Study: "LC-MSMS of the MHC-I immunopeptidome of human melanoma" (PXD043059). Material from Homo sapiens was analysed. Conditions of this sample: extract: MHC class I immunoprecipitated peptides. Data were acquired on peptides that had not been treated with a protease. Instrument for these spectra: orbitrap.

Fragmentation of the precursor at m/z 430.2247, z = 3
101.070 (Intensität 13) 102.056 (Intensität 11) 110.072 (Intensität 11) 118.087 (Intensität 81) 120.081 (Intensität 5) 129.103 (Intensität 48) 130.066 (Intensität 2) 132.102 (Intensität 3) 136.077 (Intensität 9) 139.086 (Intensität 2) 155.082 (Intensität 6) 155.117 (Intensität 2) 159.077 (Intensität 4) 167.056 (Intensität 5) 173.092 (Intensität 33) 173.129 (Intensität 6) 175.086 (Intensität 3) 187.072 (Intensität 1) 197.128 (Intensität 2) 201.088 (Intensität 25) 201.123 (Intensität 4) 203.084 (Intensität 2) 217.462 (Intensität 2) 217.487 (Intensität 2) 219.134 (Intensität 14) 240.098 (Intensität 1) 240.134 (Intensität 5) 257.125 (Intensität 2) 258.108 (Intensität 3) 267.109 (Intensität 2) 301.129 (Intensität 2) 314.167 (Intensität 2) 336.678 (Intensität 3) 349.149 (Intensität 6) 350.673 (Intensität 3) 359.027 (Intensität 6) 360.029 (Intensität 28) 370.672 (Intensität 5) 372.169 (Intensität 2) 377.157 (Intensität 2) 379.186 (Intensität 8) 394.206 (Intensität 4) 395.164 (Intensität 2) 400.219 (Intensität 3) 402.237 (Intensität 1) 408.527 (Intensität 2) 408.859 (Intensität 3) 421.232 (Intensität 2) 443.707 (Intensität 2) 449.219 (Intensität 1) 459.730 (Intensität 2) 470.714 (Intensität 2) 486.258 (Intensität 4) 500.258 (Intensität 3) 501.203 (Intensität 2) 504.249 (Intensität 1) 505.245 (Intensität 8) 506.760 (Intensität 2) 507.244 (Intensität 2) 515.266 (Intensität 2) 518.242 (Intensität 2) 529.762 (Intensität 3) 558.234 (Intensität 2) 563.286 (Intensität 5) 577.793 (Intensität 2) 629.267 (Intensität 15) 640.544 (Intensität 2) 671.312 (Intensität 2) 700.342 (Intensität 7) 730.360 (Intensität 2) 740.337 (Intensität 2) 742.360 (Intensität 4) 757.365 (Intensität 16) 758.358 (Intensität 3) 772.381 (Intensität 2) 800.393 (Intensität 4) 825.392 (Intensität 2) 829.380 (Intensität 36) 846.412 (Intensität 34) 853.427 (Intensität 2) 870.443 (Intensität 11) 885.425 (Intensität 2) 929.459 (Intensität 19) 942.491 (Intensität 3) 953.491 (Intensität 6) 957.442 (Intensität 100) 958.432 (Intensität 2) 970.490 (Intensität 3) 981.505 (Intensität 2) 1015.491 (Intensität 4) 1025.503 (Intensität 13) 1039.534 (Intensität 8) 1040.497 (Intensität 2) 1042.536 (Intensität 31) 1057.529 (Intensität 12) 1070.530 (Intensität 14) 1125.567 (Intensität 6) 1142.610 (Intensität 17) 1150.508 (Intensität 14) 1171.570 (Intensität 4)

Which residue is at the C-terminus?
Valine (V)

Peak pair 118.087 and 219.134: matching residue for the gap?
Observed difference: 101.047. Matching residue: threonine (T). Residue mass: 101.048.

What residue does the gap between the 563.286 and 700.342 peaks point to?
With a residue mass of 137.059, histidine (H) matches the gap of 137.056.

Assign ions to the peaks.
y1	118.087
y2	219.134
b2	201.088
b4	400.219
b5	563.286
b6	700.342
b6²⁺	350.673
b7	829.380
b8	957.442
b9	1070.530
b10	1171.570
y2-H2O	201.123
b8-NH3²⁺	470.714
a2	173.092
a9	1042.536
internal EQ-H2O	240.098
internal EQ	258.108
internal HE	267.109
internal YH	301.129
internal AYH	372.169
internal KAYH	500.258
internal YHEQ	558.234
Q immonium	101.070
E immonium	102.056
H immonium	110.072
Y immonium	136.077

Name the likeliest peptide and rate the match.
AEKAYHEQLTV (prob. 0.99)

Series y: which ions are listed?
y1 and y2.

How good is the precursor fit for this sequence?
Against the calculated m/z of 430.2226, the error is +4.9 ppm.